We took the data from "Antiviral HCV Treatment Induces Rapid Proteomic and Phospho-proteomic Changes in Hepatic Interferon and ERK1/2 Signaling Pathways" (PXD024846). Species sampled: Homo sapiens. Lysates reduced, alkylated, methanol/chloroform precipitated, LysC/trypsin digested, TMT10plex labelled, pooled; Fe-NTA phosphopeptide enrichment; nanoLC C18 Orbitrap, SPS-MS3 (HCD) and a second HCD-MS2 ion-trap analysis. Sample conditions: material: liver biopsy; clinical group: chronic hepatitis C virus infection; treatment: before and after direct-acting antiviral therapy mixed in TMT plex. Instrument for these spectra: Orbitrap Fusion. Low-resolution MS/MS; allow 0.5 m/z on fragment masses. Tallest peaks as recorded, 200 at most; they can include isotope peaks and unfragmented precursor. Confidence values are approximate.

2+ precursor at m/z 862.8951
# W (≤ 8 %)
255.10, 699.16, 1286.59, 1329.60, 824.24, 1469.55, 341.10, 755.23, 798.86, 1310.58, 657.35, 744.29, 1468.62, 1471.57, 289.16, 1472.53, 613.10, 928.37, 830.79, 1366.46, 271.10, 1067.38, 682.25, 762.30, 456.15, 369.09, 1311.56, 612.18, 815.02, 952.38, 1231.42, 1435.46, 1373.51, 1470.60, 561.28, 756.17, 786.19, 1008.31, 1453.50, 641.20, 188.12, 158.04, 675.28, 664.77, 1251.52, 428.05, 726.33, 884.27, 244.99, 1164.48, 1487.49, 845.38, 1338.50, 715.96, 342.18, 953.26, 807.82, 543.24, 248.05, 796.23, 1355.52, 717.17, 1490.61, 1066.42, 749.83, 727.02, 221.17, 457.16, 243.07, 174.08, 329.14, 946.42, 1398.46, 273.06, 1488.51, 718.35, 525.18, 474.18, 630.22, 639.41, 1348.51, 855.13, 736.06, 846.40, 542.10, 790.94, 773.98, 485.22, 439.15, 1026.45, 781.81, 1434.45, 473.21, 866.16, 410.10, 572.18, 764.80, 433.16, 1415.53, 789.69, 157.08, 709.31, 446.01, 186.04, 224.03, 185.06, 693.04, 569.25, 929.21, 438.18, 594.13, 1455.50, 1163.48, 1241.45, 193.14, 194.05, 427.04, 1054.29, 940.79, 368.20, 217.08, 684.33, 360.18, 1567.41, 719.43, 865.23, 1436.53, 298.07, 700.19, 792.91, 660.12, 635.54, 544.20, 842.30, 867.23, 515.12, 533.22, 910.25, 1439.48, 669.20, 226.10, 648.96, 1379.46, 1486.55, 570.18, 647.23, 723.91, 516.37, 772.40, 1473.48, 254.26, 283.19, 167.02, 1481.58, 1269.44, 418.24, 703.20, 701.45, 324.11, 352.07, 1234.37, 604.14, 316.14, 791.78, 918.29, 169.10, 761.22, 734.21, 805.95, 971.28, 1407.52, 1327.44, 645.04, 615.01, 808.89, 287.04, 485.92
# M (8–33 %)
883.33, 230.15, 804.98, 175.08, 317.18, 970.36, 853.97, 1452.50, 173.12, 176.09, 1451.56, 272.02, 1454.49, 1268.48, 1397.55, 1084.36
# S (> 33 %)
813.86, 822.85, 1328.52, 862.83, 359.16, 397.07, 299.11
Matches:
1) (+229.16)-S(+79.97)PFNSPSPQDSPR (99%)
Modifications: a TMT 6/10/11-plex tag on the N-terminus and phosphorylation on S1
Elemental formula: C68[13C]4H111N19[15N]O27P
Theoretical neutral mass: 1723.7770 Da
Mass error: -0.8 ppm
Intensity explained: 47%
Fragment ions: 158.04 -> y1-NH3; 175.08 -> y1; 255.10 -> y2-NH3; 272.02 -> y2; 359.16 -> y3; 360.18 -> y3 isotope; 369.09 -> a1; 397.07 -> b1; 456.15 -> y4-H2O; 543.24 -> b3-H3PO4; 613.10 -> a3; 641.20 -> b3; 657.35 -> b4-H3PO4; 664.77 -> y12^2+; 682.25 -> y6-NH3; 699.16 -> y6; 700.19 -> y6 isotope; 744.29 -> b5-H3PO4; 755.23 -> b4; 756.17 -> b4 isotope; 786.19 -> y7; 813.86 -> prec-H3PO4^2+; 824.24 -> b5-H2O; 853.97 -> prec-H2O^2+; 883.33 -> y8; 884.27 -> y8 isotope; 928.37 -> b7-H3PO4; 929.21 -> b7-H3PO4 isotope; 952.38 -> y9-H2O; 970.36 -> y9; 971.28 -> y9 isotope; 1008.31 -> b7-H2O; 1066.42 -> y10-H2O; 1067.38 -> y10-NH3; 1084.36 -> y10; 1231.42 -> y11; 1251.52 -> b9; 1268.48 -> b10-H3PO4; 1269.44 -> b10-H3PO4 isotope; 1310.58 -> y12-H2O; 1328.52 -> y12; 1329.60 -> y12 isotope; 1338.50 -> a10; 1355.52 -> b11-H3PO4; 1366.46 -> b10; 1435.46 -> b11-H2O; 1452.50 -> b12-H3PO4; 1453.50 -> b11